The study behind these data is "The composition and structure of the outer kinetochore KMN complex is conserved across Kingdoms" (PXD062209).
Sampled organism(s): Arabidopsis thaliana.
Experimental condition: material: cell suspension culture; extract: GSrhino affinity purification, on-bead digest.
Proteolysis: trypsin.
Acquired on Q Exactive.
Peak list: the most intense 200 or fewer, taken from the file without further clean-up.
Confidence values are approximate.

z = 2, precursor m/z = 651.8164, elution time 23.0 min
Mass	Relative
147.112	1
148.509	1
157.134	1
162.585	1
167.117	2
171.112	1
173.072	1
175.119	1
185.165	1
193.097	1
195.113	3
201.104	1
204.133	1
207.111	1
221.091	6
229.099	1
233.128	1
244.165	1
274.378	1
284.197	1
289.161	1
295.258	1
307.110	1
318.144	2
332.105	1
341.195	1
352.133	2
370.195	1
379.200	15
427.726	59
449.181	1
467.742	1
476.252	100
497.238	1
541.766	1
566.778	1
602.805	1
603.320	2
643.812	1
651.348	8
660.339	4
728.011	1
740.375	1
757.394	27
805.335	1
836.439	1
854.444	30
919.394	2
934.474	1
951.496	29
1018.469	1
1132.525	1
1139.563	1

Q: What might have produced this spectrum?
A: YGMPPPGSQVNR
Assignment confidence: 0.99

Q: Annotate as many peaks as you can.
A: 167.117 int(PP-28), 175.119 y1, 193.097 a2, 195.113 int(PP), 201.104 int(MP-28), 221.091 b2, 229.099 int(MP), 289.161 y2, 352.133 b3, 370.195 y7-18^2, 379.200 y7^2, 427.726 y8^2, 449.181 b4, 467.742 y9-17^2, 476.252 y9^2, 541.766 y10^2, 603.320 y5, 660.339 y6, 740.375 y7-17, 757.394 y7, 836.439 y8-18, 854.444 y8, 934.474 y9-17, 951.496 y9, 1139.563 y11

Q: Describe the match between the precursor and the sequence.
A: m/z calculated: 651.8166. Resulting error: -0.3 ppm.

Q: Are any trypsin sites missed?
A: There are none.

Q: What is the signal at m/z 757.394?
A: Assignment for m/z 757.394: y7, i.e. the last 7 residues (PGSQVNR), charge 1+.